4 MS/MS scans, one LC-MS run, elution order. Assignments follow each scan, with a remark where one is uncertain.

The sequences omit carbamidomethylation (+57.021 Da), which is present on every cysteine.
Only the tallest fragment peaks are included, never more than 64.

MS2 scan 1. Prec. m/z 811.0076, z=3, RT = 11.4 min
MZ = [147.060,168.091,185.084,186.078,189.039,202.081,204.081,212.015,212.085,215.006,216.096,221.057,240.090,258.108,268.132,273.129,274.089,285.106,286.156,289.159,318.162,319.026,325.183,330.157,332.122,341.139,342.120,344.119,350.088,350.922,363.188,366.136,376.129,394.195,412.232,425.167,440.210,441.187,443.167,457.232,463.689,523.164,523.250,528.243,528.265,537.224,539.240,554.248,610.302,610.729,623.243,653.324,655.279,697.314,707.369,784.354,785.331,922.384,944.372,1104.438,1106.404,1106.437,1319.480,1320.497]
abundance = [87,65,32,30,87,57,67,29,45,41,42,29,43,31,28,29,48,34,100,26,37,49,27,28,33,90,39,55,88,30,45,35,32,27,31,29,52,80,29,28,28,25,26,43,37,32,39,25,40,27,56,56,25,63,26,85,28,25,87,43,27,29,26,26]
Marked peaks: 289.159: y2, 523.250: y4, 610.302: y5, 697.314: y6, 784.354: y7, 944.372: y8, 1104.438: y9, 1319.480: y11, 258.108: b2, 463.689: y8-H2O 2+, 341.139: b3-H2O, 443.167: b4-NH3, 539.240: b5-H2O, 653.324: b6-NH3
Putative peptide: QETTPINDNVSQCCSSSYANR
How sure: highly likely
Modifications: only the fixed ones
Chemical formula: C95H151N31O40S2
Error: -6.8 ppm
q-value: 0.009
Measured neutral mass: 2430.001 Da

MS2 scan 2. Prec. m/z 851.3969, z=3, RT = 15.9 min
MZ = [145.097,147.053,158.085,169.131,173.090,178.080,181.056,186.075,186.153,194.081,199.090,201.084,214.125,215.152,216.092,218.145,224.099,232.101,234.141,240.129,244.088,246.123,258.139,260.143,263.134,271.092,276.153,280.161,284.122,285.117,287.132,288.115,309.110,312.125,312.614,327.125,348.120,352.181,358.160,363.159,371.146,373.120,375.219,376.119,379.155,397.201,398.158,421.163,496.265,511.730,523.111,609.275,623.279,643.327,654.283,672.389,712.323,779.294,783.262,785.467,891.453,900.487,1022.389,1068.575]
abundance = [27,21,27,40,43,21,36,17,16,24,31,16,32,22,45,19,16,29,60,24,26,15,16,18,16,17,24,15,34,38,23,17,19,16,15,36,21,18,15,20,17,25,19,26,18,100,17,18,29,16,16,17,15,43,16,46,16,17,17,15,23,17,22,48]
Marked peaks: 276.153: y2, 375.219: y3, 672.389: y6, 785.467: y7, 900.487: y8, 1068.575: y10, 216.092: b2, 376.119: b3, 258.139: y2-H2O
Putative peptide: SQCIM(ox)EAEFDEKPADLPSLVEK
How sure: highly likely
Modifications: oxidation on M5
Chemical formula: C109H174N26O40S2
Error: -5.2 ppm
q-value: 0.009
Measured neutral mass: 2551.169 Da

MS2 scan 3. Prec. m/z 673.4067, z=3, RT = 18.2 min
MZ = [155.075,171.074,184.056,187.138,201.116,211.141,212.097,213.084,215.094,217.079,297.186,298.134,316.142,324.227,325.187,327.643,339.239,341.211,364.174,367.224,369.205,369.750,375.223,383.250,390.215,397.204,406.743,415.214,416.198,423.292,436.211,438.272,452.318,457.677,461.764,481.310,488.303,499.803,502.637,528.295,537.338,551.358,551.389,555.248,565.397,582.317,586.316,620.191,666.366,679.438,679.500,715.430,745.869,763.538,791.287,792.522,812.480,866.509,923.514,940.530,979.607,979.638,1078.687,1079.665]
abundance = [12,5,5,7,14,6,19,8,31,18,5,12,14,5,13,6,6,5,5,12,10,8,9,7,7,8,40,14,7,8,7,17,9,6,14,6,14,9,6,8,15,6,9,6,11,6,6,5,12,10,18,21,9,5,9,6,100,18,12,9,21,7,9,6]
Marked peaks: 375.223: y3, 488.303: y4, 715.430: y7, 812.480: y8, 406.743: y8 2+, 940.530: y9, 316.142: b3, 415.214: b4, 528.295: b5, 866.509: b8, 979.607: b9, 1078.687: b10, 923.514: y9-NH3, 461.764: y9-H2O 2+, 298.134: b3-H2O, 397.204: b4-H2O, 481.310: b9-H2O 2+, 324.227: internal PLL, 423.292: internal PLLV, 452.318: internal IKPL, 537.338: internal PGGILV
Putative peptide: VDTVIKPLLVQPGGILVEK
How sure: highly likely
Modifications: none
Chemical formula: C94H164N22O26
Error: -10.1 ppm
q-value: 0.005
Measured neutral mass: 2017.198 Da

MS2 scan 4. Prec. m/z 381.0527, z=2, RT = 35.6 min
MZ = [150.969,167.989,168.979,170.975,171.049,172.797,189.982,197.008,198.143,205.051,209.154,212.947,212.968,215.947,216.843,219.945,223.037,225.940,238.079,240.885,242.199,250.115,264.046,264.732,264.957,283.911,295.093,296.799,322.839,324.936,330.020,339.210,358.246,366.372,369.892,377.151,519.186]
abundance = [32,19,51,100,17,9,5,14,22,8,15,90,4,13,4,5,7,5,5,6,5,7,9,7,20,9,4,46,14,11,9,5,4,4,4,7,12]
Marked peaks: none made
Putative peptide: no reliable match
Measured neutral mass: 760.091 Da

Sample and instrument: Organism: Gallus gallus. The sample: strain: Hy-line Brown; material: serum; heat stress: chronic cyclic 27-35 °C; method: nanoLC-MS/MS Q-TOF positive mode. Proteins were digested with trypsin.